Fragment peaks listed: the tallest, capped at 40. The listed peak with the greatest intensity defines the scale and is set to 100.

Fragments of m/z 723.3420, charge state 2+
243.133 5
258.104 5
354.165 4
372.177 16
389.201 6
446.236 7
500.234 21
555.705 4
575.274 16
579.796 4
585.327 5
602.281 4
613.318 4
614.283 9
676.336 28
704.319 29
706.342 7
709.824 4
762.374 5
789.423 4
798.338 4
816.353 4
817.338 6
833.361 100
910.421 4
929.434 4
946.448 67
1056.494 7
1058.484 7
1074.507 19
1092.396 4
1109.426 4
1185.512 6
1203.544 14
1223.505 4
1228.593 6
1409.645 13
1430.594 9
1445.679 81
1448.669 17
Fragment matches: 446.236: y4, 575.274: y5 +E, 704.319: y6 +E, 833.361: y7 +E, 946.448: y8 +L, 1074.507: y9 +Q, 1203.544: y10 +E, 602.281: y10^2, 243.133: b2 +LE, 372.177: b3 +E, 500.234: b4 +Q, 613.318: b5 +L, 1056.494: y9-18, 354.165: b3-18, 585.327: a5, 1445.679: precursor
Top hit: LEEQLEEEEAAR
Probability: 0.99
Modified residues: none
Chemical formula: C59H96N16O26
Precursor error: +0.9 ppm
Matched intensity: 70%
Backbone bonds with an ion: 7 of 11
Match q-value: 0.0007
Protein's organism: Mus musculus
Observed mass: 1444.669 Da
Specificity: one end was not made by the enzyme
Order taken from the database: L1-E2, E9-R12

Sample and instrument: Taxon: Mus musculus. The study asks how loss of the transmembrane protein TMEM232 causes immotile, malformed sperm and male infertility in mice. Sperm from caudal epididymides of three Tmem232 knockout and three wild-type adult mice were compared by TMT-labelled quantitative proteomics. Recorded for this sample: material: sperm from caudal epididymis; time: 8 weeks old; multiplexed genotypes: Tmem232 knockout and wild type. For digestion, trypsin was used. Data acquired on timsTOF Pro. Charge deconvolution was applied to those fragments whose charge was readable.